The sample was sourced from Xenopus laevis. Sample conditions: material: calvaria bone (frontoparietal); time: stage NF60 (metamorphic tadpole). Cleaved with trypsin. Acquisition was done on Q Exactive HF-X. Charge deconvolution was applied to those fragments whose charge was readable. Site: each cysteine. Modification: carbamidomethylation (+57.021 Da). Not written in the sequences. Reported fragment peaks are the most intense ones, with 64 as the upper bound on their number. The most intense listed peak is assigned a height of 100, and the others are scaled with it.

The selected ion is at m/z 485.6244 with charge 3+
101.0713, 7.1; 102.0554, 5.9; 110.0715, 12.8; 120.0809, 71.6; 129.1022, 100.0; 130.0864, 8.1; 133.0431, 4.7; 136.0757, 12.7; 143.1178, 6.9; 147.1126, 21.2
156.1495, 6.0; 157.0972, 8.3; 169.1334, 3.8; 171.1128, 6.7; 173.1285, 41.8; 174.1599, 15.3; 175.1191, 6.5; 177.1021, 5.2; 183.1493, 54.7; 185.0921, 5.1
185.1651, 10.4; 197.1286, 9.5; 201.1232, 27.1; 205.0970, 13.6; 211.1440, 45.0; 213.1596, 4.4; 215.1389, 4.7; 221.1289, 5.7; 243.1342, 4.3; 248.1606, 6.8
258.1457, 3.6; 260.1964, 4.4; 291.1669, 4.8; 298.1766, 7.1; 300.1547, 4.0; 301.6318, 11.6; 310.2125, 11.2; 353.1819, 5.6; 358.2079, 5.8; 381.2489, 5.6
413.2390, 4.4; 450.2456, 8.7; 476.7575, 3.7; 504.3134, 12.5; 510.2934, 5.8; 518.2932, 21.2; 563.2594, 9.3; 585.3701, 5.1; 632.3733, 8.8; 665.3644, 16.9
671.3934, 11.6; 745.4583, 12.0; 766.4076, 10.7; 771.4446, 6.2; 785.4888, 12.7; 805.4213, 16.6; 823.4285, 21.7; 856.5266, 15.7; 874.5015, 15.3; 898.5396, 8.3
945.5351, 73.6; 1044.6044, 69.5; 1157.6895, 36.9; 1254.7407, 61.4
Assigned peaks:
  101.07 Q immonium
  102.06 E immonium
  129.10 y1-H2O+
  130.09 y1-NH3+
  147.11 y1+
  173.13 a2+
  201.12 b2+
  248.16 y2+
  298.18 b3+
  300.15 internal VAE
  310.21 internal PLV
  358.21 y3-H2O+
  381.25 internal PLVA
  413.24 internal LVAE
  504.31 y4+
  510.29 internal PLVAE
  632.37 y5+
  671.39 y12++
  745.46 y6+
  874.50 y7+
  945.54 y8+
  1044.60 y9+
  1157.69 y10+
  1254.74 y11+
Best candidate: ISPLVAELQKQTK
How sure: 99%
Modified residues: none; Formula: C65H115N17O20; Calculated mass: 1453.8504 Da; Precursor mass error: +0.6 ppm; Share of listed intensity explained: 53%; Cleavages seen: 11 of 12